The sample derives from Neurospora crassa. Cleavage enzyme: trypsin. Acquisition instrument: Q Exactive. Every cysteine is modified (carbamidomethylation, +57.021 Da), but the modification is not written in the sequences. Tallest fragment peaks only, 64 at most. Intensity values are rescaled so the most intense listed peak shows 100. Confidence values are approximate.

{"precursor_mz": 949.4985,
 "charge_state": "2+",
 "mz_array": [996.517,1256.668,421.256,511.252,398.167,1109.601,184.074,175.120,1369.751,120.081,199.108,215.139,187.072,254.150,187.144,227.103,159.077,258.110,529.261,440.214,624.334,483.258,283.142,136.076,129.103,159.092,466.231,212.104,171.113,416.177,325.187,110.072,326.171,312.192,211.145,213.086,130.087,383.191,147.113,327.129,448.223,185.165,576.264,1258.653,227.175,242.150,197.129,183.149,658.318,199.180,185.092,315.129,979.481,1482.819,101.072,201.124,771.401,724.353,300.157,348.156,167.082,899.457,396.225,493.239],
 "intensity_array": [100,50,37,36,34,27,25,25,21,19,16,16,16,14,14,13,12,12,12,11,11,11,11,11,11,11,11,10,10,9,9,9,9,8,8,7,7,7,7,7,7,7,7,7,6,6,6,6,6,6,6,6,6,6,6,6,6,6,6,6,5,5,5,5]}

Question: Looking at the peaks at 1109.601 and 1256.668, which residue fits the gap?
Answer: Taking the difference yields 147.067, in agreement with phenylalanine (F), residue mass 147.068.

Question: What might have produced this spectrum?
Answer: DAAGTLIFIPSYLDFVR - 0.90

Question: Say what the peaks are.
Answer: {"immonium F": 120.081, "immonium Y": 136.076, "a2": 159.077, "int(PS-H2O)": 167.082, "y1": 175.120, "int(IP-CO)": 183.149, "int(PS)": 185.092, "b2": 187.072, "int(TL-CO)": 187.144, "int(TL-H2O)": 197.129, "int(LI-CO)": 199.180, "int(IP)": 211.145, "int(TL)": 215.139, "int(LI)": 227.175, "b3": 258.110, "b4": 315.129, "int(PSY)": 348.156, "b5-H2O": 398.167, "b5": 416.177, "y3": 421.256, "b6-H2O": 511.252, "b6": 529.261, "int(PSYLD)": 576.264, "b7-H2O": 624.334, "b8-H2O": 771.401, "y7": 899.457, "y8-NH3": 979.481, "y8": 996.517, "y9": 1109.601, "y10": 1256.668, "y11": 1369.751, "y12": 1482.819}

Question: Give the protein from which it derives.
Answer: U3 small nucleolar RNA-associated protein 25 (utp25, Q9P749), residues 601 to 617.

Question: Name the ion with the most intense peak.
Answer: At m/z 996.517: y8, corresponding to the last 8 residues (PSYLDFVR), charge 1+.

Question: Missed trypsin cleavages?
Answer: No.

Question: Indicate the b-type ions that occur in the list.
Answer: b2, b3, b4, b5 and b6.